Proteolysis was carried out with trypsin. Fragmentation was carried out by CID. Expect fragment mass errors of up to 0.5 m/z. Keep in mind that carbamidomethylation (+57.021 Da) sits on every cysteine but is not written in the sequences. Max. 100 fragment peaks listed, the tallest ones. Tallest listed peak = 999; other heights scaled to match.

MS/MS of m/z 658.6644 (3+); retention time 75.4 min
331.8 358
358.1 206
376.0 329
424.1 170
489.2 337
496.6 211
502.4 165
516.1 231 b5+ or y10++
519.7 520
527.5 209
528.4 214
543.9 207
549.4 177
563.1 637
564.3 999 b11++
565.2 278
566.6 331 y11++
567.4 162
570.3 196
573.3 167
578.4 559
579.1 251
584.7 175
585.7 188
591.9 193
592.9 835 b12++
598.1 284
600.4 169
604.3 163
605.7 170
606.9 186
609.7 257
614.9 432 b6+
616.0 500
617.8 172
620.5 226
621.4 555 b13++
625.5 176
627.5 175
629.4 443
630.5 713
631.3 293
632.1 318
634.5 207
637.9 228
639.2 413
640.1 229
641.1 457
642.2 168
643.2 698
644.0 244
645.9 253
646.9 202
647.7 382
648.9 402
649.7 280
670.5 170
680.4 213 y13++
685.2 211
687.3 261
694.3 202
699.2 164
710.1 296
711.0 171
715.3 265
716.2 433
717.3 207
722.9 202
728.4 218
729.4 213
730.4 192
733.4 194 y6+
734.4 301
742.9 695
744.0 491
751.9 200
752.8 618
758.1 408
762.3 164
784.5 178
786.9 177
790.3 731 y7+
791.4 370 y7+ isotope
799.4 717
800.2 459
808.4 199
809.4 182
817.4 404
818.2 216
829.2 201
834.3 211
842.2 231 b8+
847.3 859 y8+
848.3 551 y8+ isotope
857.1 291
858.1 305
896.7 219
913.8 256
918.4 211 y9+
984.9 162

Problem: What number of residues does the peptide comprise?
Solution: 19 residues in total.

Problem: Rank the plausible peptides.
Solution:
1) GAEEEVQVTLAGGAPWGFR: near certain, 99%

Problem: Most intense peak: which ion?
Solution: Identity of m/z 564.3: b11++ - the first 11 residues (GAEEEVQVTLA), charge 2+.

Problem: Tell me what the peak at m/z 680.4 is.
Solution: The peak at m/z 680.4 comes from y13++, that is, the last 13 residues (QVTLAGGAPWGFR), charge 2+.

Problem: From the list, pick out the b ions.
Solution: b6, b8, b11, b12 and b13.

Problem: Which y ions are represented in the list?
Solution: y6, y7, y8, y9, y11 and y13.